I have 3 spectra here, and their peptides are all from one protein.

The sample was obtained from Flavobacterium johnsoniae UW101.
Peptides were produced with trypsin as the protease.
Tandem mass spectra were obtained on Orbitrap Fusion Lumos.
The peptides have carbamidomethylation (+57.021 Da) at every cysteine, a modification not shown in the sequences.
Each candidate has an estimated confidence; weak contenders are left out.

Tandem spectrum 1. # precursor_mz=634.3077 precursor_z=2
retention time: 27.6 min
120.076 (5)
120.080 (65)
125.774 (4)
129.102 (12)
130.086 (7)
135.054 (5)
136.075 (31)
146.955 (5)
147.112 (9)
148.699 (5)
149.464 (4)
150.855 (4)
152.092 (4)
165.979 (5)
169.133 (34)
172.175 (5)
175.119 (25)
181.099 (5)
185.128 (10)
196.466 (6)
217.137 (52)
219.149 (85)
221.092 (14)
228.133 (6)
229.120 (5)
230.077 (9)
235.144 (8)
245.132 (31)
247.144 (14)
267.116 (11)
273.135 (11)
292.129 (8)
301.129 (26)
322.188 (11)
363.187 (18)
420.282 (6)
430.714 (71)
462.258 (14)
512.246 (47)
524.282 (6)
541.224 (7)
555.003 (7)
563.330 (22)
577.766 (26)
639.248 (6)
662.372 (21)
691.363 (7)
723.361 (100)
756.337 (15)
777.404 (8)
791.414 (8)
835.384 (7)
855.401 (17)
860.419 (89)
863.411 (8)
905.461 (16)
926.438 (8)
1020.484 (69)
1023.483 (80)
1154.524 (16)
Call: IMYHCQLFR
Chance of being right: 0.99
Close rivals: -
Interpreted peaks: 120.080 imm F | 136.075 imm Y | 175.119 y1 | 217.137 a2 | 245.132 b2 | 273.135 int(YH-CO) | 301.129 int(YH) | 322.188 y2 | 430.714 y6++ | 512.246 y7++ | 563.330 y4 | 577.766 y8++ | 723.361 y5 | 860.419 y6 | 1023.483 y7 | 1154.524 y8
Probable co-eluting peptide: FVDNESIVTDK (2+, m/z 633.81): 147.112 y1 | 247.144 b2 | 363.187 y3 | 462.258 y4 | 662.372 y6 | 791.414 y7 | 905.461 y8 | 1020.484 y9

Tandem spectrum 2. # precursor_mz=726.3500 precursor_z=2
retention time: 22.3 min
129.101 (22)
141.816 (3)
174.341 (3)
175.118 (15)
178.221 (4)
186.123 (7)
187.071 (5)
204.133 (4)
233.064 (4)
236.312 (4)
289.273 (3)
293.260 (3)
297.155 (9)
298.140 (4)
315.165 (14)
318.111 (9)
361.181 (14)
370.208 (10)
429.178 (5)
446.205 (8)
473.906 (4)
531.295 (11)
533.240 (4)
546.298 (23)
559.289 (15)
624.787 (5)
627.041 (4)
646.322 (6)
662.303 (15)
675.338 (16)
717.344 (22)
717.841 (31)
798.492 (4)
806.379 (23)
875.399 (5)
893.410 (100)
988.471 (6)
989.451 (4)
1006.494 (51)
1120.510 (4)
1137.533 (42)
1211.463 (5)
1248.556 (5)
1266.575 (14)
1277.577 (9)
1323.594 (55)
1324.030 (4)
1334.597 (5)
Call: KGEMLSMEGKGER
Chance of being right: 0.99
Close rivals: -
Interpreted peaks: 175.118 y1 | 186.123 b2 | 187.071 int(GE) | 297.155 b3-H2O | 298.140 b3-NH3 | 315.165 b3 | 318.111 int(GEM) | 361.181 y3 | 429.178 b4-NH3 | 446.205 b4 | 531.295 a5 | 546.298 y5 | 559.289 b5 | 624.787 y11-H2O++ | 646.322 b6 | 662.303 y12++ | 675.338 y6 | 717.344 parent-H2O++ | 717.841 parent-NH3++ | 806.379 y7 | 875.399 y8-H2O | 893.410 y8 | 1006.494 y9 | 1120.510 y10-NH3 | 1137.533 y10 | 1248.556 y11-H2O | 1266.575 y11 | 1277.577 b12 | 1323.594 y12

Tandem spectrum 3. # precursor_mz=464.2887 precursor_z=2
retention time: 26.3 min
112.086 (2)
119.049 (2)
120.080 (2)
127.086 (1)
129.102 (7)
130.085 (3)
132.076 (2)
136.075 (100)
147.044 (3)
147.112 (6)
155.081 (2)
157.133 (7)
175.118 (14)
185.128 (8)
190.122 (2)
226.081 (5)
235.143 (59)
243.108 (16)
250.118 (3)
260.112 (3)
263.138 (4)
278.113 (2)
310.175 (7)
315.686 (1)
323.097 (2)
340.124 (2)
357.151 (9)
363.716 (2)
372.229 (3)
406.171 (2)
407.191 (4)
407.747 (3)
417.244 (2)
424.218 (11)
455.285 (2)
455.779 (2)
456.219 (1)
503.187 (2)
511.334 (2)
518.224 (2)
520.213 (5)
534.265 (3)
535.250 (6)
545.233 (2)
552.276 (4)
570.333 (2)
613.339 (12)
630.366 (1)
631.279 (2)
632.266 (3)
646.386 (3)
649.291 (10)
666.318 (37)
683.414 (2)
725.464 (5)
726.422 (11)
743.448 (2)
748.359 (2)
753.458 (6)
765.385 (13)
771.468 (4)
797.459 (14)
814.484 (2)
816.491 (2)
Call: IAIGRLER
Chance of being right: 0.95
Close rivals: -
Interpreted peaks: 112.086 imm R-NH3 | 157.133 a2 | 175.118 y1 | 185.128 b2 | 315.686 y5++ | 363.716 y6-NH3++ | 372.229 y6++ | 407.747 y7++ | 417.244 y3 | 455.285 parent-H2O++ | 455.779 parent-NH3++ | 511.334 b5 | 613.339 y5-NH3 | 630.366 y5 | 725.464 a7 | 726.422 y6-NH3 | 743.448 y6 | 753.458 b7 | 797.459 y7-NH3 | 814.484 y7

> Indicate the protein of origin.
Large ribosomal subunit assembly factor BipA (bipA, A5FA32).

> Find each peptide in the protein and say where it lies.
IMYHCQLFR (24-32), IAIGRLER (219-226), KGEMLSMEGKGER (421-433).

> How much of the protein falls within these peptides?
Sequence coverage: 30/598 residues, 5%.